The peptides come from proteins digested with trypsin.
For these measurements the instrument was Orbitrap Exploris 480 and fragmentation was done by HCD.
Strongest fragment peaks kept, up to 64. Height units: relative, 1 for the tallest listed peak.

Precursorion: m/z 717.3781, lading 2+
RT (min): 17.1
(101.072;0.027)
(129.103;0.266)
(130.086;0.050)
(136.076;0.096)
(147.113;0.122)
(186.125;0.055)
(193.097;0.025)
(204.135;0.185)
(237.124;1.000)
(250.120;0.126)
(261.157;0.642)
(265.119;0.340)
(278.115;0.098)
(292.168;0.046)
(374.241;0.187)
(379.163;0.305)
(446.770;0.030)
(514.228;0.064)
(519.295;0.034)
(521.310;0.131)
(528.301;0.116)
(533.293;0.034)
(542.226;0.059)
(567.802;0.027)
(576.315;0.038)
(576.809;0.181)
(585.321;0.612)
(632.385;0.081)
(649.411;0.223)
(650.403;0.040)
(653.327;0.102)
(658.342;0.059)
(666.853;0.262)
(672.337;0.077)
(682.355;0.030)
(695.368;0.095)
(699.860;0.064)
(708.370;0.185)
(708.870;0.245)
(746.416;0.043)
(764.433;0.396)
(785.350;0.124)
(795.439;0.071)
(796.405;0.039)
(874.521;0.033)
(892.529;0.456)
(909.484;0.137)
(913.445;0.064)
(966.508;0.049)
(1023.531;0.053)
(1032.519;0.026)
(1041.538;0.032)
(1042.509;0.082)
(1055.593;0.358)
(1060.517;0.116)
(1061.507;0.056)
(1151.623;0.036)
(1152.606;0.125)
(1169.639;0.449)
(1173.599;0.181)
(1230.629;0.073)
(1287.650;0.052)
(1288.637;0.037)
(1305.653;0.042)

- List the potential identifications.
    TYNYKDKFIGGK - 99%

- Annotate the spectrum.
    147.113 y1
  204.135 y2
  261.157 y3
  374.241 y4
  521.310 y5
  649.411 y6
  764.433 y7
  892.529 y8
  446.770 y8(2+)
  1055.593 y9
  528.301 y9(2+)
  1169.639 y10
  585.321 y10(2+)
  666.853 y11(2+)
  265.119 b2
  379.163 b3
  542.226 b4
  785.350 b6
  913.445 b7
  1060.517 b8
  1173.599 b9
  1230.629 b10
  1287.650 b11
  129.103 y1-H2O
  130.086 y1-NH3
  186.125 y2-H2O
  632.385 y6-NH3
  746.416 y7-H2O
  874.521 y8-H2O
  519.295 y9-H2O(2+)
  1151.623 y10-H2O
  1152.606 y10-NH3
  576.315 y10-H2O(2+)
  576.809 y10-NH3(2+)
  658.342 y11-NH3(2+)
  1042.509 b8-H2O
  237.124 a2
  514.228 a4
  1032.519 a8
  708.370 precursor-H2O(2+)
  708.870 precursor-NH3(2+)
  250.120 YN-CO internal
  278.115 YN internal
  292.168 YK internal
  136.076 immonium Y

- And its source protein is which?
  sulfate adenylyltransferase (sat, A0A6N7IR22, Desulfofundulus thermobenzoicus), residues 143 to 154; number of other genes with the same peptide: 1.